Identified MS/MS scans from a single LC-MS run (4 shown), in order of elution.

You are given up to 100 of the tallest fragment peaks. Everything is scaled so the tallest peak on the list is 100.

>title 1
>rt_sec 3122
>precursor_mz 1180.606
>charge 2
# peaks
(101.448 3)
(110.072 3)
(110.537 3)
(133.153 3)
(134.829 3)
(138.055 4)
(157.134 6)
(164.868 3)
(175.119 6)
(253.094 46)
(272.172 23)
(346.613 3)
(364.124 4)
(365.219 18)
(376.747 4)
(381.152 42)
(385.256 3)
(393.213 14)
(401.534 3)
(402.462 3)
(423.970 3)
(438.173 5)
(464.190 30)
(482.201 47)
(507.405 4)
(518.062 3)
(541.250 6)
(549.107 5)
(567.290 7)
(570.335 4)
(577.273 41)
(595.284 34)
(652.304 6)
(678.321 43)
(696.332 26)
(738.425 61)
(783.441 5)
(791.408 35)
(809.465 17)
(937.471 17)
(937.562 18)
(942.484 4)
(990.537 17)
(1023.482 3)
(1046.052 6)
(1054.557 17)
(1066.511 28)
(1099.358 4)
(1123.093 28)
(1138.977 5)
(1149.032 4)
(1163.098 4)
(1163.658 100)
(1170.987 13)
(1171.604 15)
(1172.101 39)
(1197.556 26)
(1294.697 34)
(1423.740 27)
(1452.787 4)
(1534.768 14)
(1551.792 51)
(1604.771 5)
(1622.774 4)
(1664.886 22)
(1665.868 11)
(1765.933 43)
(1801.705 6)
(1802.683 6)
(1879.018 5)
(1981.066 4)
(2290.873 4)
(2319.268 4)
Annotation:
175.119 → y1
272.172 → y2
385.256 → y3
570.335 → y5
738.425 → y7
809.465 → y8
937.562 → y9
1163.658 → y11
1294.697 → y12
1423.740 → y13
1551.792 → y14
1664.886 → y15
1765.933 → y16
1879.018 → y17
990.537 → y18++
1054.557 → y19++
1123.093 → y20++
253.094 → b2
381.152 → b3
482.201 → b4
595.284 → b5
696.332 → b6
937.471 → b8
1066.511 → b9
1197.556 → b10
1622.774 → b14
1534.768 → y14-NH3
1046.052 → y19-NH3++
364.124 → b3-NH3
464.190 → b4-H2O
577.273 → b5-H2O
678.321 → b6-H2O
791.408 → b7-H2O
1604.771 → b14-H2O
567.290 → a5
1171.604 → p-H2O++
1172.101 → p-NH3++
110.072 → imm(H)
Interpretation: DHQTITIQEMPEKAPAGQLPR (near certain, 99%)
PTMs: none | Intensity explained: 84%

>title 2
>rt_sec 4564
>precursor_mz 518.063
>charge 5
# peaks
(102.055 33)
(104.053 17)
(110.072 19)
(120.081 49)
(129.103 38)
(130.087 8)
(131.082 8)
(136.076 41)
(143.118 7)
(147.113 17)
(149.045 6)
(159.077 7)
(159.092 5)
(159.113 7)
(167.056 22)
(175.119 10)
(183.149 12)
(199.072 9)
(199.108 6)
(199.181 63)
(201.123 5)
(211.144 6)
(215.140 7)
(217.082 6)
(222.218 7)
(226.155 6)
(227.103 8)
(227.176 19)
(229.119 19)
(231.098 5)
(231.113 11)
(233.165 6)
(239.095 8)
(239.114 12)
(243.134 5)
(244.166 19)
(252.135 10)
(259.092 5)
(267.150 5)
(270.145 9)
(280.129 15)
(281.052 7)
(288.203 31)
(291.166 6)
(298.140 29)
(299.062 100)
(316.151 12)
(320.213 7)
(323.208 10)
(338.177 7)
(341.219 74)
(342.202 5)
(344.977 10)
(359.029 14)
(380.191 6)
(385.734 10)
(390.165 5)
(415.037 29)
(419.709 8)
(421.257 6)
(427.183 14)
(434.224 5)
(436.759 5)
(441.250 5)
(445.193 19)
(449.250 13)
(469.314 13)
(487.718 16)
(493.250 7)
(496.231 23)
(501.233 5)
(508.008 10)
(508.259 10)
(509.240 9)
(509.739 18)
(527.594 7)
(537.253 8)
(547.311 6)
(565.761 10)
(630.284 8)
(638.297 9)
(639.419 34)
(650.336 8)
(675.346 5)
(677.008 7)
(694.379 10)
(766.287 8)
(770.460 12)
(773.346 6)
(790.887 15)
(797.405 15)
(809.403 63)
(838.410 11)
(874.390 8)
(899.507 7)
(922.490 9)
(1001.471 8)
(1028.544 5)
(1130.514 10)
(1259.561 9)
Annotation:
147.113 → y1
244.166 → y2
341.219 → y3
469.314 → y4
639.419 → y6
320.213 → y6++
770.460 → y7
385.734 → y7++
899.507 → y8
1028.544 → y9
790.887 → y13++
527.594 → y13+++
677.008 → y17+++
217.082 → b2
316.151 → b3
445.193 → b4
129.103 → y1-H2O
130.087 → y1-NH3
226.155 → y2-H2O
323.208 → y3-H2O
441.250 → y8-H2O++
199.072 → b2-H2O
298.140 → b3-H2O
427.183 → b4-H2O
102.055 → a1
342.202 → int(VEL)
390.165 → int(PEY)
449.250 → int(PLTH)
675.346 → int(PLTHPE)
104.053 → imm(M)
110.072 → imm(H)
136.076 → imm(Y)
Interpretation: ESVELPLTHPEYYEEMGIKPPK (near certain, 99%)
PTMs: none | Intensity explained: 36%

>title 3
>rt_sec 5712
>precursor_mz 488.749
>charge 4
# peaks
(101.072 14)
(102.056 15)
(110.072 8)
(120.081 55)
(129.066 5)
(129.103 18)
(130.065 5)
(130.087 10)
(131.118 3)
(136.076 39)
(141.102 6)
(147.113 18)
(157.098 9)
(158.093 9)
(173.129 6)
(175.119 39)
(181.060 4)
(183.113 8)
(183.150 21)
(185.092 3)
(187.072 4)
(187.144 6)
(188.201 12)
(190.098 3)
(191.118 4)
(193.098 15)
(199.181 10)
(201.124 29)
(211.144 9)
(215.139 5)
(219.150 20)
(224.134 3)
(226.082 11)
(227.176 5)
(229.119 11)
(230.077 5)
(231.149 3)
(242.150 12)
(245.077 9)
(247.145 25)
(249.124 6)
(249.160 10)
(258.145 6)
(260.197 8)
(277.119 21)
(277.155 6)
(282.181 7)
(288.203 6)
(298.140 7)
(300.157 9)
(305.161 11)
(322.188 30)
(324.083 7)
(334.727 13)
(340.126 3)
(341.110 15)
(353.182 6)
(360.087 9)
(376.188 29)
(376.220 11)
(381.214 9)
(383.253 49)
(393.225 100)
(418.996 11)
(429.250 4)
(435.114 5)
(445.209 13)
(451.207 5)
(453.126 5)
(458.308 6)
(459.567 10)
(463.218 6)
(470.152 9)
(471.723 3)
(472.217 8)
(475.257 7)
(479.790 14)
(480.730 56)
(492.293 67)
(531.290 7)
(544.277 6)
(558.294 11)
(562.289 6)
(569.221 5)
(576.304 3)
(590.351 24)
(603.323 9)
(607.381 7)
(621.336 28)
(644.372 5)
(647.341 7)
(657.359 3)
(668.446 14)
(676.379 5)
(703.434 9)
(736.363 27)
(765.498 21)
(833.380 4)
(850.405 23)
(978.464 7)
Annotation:
175.119 → y1
322.188 → y2
393.225 → y3
492.293 → y4
621.336 → y5
736.363 → y6
850.405 → y7
978.464 → y8
247.145 → b2
376.188 → b3
475.257 → b4
562.289 → b5
158.093 → y1-NH3
305.161 → y2-NH3
603.323 → y5-H2O
833.380 → y7-NH3
480.730 → y8-H2O++
544.277 → b5-H2O
657.359 → b6-H2O
219.150 → a2
173.129 → int(SL-CO)
183.113 → int(SL-H2O)
187.072 → int(AD)
201.124 → int(SL)
229.119 → int(EV)
230.077 → int(ND)
242.150 → int(LQ)
245.077 → int(DE)
249.124 → int(FE-CO)
277.119 → int(FE)
300.157 → int(LAD)
463.218 → int(FEVS)
101.072 → imm(Q)
102.056 → imm(E)
120.081 → imm(F)
Interpretation: VFEVSLADLQNDEVAFR (near certain, 99%)
PTMs: none | Intensity explained: 54%

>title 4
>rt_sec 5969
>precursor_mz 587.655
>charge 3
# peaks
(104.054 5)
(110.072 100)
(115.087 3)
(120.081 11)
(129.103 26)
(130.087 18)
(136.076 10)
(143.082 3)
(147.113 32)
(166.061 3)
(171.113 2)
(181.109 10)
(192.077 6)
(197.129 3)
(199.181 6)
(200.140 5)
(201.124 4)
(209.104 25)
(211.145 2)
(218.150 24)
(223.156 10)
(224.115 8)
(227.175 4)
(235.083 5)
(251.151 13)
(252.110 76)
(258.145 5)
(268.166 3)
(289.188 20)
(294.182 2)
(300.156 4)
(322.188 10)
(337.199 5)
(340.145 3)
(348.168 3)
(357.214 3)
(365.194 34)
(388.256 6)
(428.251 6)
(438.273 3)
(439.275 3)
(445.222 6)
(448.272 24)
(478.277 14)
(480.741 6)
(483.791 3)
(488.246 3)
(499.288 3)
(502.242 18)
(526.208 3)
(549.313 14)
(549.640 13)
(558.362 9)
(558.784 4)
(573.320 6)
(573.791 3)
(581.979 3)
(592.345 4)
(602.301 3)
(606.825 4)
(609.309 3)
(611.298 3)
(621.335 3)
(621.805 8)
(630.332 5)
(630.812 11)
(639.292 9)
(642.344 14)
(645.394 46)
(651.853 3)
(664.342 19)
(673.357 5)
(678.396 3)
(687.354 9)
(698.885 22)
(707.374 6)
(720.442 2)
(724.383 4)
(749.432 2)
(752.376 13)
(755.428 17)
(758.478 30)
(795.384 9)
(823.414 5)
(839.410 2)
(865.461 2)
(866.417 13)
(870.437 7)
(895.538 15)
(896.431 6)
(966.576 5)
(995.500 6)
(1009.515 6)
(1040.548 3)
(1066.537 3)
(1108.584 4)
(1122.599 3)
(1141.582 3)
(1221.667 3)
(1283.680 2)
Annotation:
147.113 → y1
218.150 → y2
289.188 → y3
388.256 → y4
558.362 → y6
645.394 → y7
758.478 → y8
895.538 → y9
448.272 → y9++
966.576 → y10
483.791 → y10++
606.825 → y12++
1283.680 → y13
642.344 → y13++
698.885 → y14++
755.428 → y15++
549.640 → y16+++
252.110 → b2
365.194 → b3
478.277 → b4
549.313 → b5
664.342 → b6
795.384 → b7
866.417 → b8
502.242 → b9++
558.784 → b10++
602.301 → b11++
630.812 → b12++
687.354 → b13++
129.103 → y1-H2O
130.087 → y1-NH3
200.140 → y2-H2O
201.124 → y2-NH3
621.805 → b12-H2O++
224.115 → a2
337.199 → a3
581.979 → p-NH3+++
115.087 → int(AA-CO)
143.082 → int(AA)
171.113 → int(GL)
181.109 → int(AH-CO)
199.181 → int(LL-CO)
209.104 → int(AH)
223.156 → int(HL-CO)
227.175 → int(LL)
251.151 → int(HL)
258.145 → int(ISG)
300.156 → int(LAD)
322.188 → int(AHI)
340.145 → int(MAH)
357.214 → int(SGLV)
104.054 → imm(M)
110.072 → imm(H)
Interpretation: [Carbamyl]-AHLLADMAHISGLVAAK (near certain, 99%)
PTMs: carbamylation on the N-terminus | Intensity explained: 79%

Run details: Material from Homo sapiens was analysed. Sample details: material: bladder tissue; method: LC-MS/MS, Q Exactive HF. Digestion of the proteins employed trypsin. How were the ions fragmented? By HCD.